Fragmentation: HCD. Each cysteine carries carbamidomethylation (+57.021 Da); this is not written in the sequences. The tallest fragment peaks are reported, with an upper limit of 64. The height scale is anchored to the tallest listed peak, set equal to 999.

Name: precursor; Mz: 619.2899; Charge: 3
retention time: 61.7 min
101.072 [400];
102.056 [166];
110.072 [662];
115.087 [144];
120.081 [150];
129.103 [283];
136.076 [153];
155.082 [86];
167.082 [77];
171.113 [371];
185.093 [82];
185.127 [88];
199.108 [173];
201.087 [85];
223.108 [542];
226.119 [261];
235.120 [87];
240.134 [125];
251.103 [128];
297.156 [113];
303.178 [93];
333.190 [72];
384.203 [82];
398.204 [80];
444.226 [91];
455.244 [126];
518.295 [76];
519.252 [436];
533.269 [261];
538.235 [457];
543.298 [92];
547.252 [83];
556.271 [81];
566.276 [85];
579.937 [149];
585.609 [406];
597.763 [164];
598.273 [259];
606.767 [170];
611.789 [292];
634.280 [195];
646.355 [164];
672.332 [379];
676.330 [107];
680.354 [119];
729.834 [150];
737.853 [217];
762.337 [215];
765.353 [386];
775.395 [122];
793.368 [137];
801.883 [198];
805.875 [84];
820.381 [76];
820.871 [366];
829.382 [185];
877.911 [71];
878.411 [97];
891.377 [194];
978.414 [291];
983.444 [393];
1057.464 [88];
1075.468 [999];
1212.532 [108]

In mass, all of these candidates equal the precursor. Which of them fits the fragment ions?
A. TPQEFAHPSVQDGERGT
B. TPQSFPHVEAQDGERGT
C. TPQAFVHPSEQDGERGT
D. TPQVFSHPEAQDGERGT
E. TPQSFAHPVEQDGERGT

Choice C, TPQAFVHPSEQDGERGT. Matched b and y ions stand at 9 for A, 9 for B, 17 for C, 9 for D and 10 for E.

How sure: confident
Fragment assignments: y3+ = 333.190, y5+ = 519.252, y6+ = 634.280, y7+ = 762.337, y8+ = 891.377, y9+ = 978.414, y10+ = 1075.468, y10++ = 538.235, y11+ = 1212.532, y11++ = 606.767, y13++ = 729.834, y14++ = 765.353, y15++ = 829.382, y16++ = 877.911, y16+++ = 585.609, b2+ = 199.108, b4+ = 398.204, b11++ = 611.789, y1-H2O+ = 102.056, y4-H2O+ = 444.226, y4-NH3++ = 223.108, y10-H2O+ = 1057.464, y11-H2O++ = 597.763, y15-H2O++ = 820.381, y15-NH3++ = 820.871, a2+ = 171.113, int PS-H2O = 167.082, int PS = 185.093, int PQ = 226.119, int HP = 235.120, int PQA = 297.156, int FVH = 384.203, int PQAFVH = 680.354, imm. Q = 101.072, imm. H = 110.072, imm. F = 120.081, y16++ iso1 = 878.411